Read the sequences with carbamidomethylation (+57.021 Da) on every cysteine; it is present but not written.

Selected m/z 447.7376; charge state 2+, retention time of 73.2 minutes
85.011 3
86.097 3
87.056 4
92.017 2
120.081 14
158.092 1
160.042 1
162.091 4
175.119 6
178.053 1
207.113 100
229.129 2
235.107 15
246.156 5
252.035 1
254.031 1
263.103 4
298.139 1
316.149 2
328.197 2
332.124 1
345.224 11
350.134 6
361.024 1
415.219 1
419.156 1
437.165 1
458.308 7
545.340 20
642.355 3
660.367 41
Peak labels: 207.113 -> a2, 660.367 -> y6, 545.340 -> y5, 235.107 -> b2, 120.081 -> immonium F, 345.224 -> y3, 458.308 -> y4, 175.119 -> y1, 350.134 -> b3, 246.156 -> y2, 263.103 -> int(FD), 642.355 -> y6-H2O, 86.097 -> immonium L/I, 229.129 -> y2-NH3, 316.149 -> int(DSL), 328.197 -> y3-NH3, 415.219 -> int(DSLV), 298.139 -> int(DSL-H2O), 419.156 -> b4-H2O, 158.092 -> y1-NH3, 437.165 -> b4, 332.124 -> b3-H2O
Peptide: SFDSLVAR [99%]
Calculated mass: 893.4607 Da
Precursor mass error: -0.0 ppm
Intensity explained: 93%
Bonds covered: 6 of 7
From protein: Pyoverdine synthetase D (pvdD, Q9I182)
Observed mass: 893.461 Da
Residues the ladder does not order: S1-F2

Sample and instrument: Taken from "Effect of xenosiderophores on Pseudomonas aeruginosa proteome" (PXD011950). Sample from Pseudomonas aeruginosa PAO1. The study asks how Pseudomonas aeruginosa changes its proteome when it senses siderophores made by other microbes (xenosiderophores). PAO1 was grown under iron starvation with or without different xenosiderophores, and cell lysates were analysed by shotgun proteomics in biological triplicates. Recorded for this sample: strain: PAO1; material: cell lysate; medium: iron-starvation medium. The protein sample was treated with trypsin for digestion. The experiment used Q Exactive as its mass spectrometer.